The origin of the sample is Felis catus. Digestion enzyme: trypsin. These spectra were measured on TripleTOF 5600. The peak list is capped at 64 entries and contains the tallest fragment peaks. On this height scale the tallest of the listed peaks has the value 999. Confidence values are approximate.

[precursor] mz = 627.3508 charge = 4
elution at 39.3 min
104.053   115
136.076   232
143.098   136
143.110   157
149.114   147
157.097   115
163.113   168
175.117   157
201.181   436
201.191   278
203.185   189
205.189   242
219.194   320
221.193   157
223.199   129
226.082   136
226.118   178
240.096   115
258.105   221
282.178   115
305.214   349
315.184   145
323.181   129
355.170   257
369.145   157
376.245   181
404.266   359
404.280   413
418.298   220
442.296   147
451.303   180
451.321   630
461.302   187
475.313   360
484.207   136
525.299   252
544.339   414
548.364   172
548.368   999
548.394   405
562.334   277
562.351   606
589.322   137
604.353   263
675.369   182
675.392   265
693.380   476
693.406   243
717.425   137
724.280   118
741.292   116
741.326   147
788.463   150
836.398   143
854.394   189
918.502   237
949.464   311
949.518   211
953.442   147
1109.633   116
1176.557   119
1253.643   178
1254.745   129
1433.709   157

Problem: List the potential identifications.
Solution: (itraq8)-VASMPQEEQELVVTIPK(itraq8)
P(correct): 0.99
Not ruled out: none

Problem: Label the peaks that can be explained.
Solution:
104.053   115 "immonium M"
136.076   232 "?"
143.098   136 "?"
143.110   157 "?"
149.114   147 "?"
157.097   115 "?"
163.113   168 "?"
175.117   157 "?"
201.181   436 "?"
201.191   278 "?"
203.185   189 "?"
205.189   242 "?"
219.194   320 "?"
221.193   157 "?"
223.199   129 "?"
226.082   136 "?"
226.118   178 "?"
240.096   115 "?"
258.105   221 "?"
282.178   115 "?"
305.214   349 "cleaved tag"
315.184   145 "?"
323.181   129 "?"
355.170   257 "?"
369.145   157 "?"
376.245   181 "?"
404.266   359 "?"
404.280   413 "b1"
418.298   220 "?"
442.296   147 "?"
451.303   180 "?"
451.321   630 "y1"
461.302   187 "?"
475.313   360 "b2"
484.207   136 "?"
525.299   252 "?"
544.339   414 "b3-H2O"
548.364   172 "?"
548.368   999 "y2"
548.394   405 "?"
562.334   277 "?"
562.351   606 "b3"
589.322   137 "?"
604.353   263 "?"
675.369   182 "b4-H2O"
675.392   265 "?"
693.380   476 "b4"
693.406   243 "?"
717.425   137 "?"
724.280   118 "?"
741.292   116 "?"
741.326   147 "?"
788.463   150 "?"
836.398   143 "?"
854.394   189 "?"
918.502   237 "b6"
949.464   311 "?"
949.518   211 "?"
953.442   147 "?"
1109.633   116 "?"
1176.557   119 "?"
1253.643   178 "?"
1254.745   129 "?"
1433.709   157 "b10"